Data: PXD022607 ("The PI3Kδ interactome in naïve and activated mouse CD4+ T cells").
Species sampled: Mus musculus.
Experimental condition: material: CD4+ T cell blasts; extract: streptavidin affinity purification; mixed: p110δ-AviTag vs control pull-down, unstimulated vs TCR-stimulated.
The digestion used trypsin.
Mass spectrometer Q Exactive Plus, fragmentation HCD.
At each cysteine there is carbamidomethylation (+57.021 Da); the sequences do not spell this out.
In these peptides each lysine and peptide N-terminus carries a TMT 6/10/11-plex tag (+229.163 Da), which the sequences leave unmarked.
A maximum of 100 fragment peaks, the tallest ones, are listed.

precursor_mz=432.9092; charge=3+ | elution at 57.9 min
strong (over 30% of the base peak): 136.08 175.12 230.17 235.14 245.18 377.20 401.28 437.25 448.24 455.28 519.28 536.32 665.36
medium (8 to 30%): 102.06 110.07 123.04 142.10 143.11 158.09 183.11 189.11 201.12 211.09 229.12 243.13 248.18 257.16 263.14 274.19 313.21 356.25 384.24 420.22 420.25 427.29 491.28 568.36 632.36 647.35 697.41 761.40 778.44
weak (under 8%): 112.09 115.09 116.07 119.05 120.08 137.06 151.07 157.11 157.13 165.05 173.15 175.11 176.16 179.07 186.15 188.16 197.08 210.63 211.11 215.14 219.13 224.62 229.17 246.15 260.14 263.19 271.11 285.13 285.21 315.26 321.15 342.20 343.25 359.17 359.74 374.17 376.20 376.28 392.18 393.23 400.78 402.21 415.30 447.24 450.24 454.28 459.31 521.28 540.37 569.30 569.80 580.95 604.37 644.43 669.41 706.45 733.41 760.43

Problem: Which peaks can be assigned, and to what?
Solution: 102.06 is E immonium, 112.09 is R-NH3 immonium, 136.08 is Y immonium, 157.11 is y1-H2O, 158.09 is y1-NH3, 175.12 is y1, 201.12 is int EV-CO, 211.11 is int EV-H2O, 215.14 is int LE-CO, 219.13 is y3 2+, 229.12 is int EV, 230.17 is whole tag, 235.14 is int VY-CO, 243.13 is int LE, 257.16 is y2-NH3, 263.14 is int VY, 274.19 is y2, 342.20 is int LEV, 374.17 is int EVY-H2O, 377.20 is b1, 384.24 is b2-CH4SO, 392.18 is int EVY, 420.22 is y3-NH3, 420.25 is a2, 437.25 is y3, 448.24 is b2, 455.28 is b3-CH4SO, 491.28 is a3, 519.28 is b3, 536.32 is y4, 568.36 is b4-CH4SO, 604.37 is a4, 632.36 is b4, 647.35 is y5-H2O, 665.36 is y5, 697.41 is b5-CH4SO, 733.41 is a5, 760.43 is y6-H2O, 761.40 is b5, 778.44 is y6

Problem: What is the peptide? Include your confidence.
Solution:
#1 M[+15.9949]AALEVYVR (very high)

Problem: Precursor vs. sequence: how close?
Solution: That is an error of -4.1 ppm, since the calculated m/z is 432.9110.

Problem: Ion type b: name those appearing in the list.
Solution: b1, b2, b3, b4 and b5.

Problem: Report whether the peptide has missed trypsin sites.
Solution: None.